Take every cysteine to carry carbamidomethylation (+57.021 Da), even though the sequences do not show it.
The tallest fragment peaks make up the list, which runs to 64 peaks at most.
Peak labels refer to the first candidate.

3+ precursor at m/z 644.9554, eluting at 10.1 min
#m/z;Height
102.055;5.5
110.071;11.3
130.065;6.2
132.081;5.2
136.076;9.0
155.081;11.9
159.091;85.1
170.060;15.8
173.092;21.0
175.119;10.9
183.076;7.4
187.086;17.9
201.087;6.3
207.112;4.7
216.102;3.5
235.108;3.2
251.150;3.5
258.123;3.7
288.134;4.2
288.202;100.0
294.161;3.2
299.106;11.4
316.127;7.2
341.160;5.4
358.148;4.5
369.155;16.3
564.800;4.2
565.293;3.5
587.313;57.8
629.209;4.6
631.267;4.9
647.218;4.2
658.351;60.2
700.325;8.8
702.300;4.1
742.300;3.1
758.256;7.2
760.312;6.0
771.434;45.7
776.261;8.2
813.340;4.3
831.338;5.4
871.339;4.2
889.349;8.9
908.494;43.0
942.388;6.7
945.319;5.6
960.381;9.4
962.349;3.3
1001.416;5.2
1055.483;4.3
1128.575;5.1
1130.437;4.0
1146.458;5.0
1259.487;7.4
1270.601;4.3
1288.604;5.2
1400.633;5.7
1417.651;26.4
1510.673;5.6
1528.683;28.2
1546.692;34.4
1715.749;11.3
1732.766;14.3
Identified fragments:
102.055	a(1)
110.071	Imm-H
136.076	Imm-Y
159.091	Imm-W
173.092	a(2)
175.119	y(1)
183.076	b(2)-H2O
201.087	b(2)
251.150	HL internal
258.123	AW internal
288.134	WE-CO internal
288.202	y(2)
294.161	y(5)^2+
316.127	WE internal
358.148	GYH internal
369.155	b(3)-H2O
587.313	y(5)
658.351	y(6)
700.325	y(12)-H2O^2+
771.434	y(7)
908.494	y(8)
1128.575	y(10)
1270.601	y(11)-H2O
1288.604	y(11)
1400.633	y(12)-NH3
1417.651	y(12)
1528.683	y(13)-H2O
1546.692	y(13)
1715.749	y(14)-NH3
1732.766	y(14)
Interpretation: EAWEECGYHLAPSDLR (confident)
Modifications: only the fixed ones
Chemical formula: C84H121N23O28S
Mass error: -1.5 ppm
Explained intensity: 75%
Backbone bonds with an ion: 11 of 15
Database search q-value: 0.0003
Observed mass: 1931.844 Da

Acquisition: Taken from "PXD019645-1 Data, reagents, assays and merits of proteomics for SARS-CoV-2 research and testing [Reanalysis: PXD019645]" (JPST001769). Protease: trypsin. Tandem mass spectra were obtained on Orbitrap Fusion Lumos.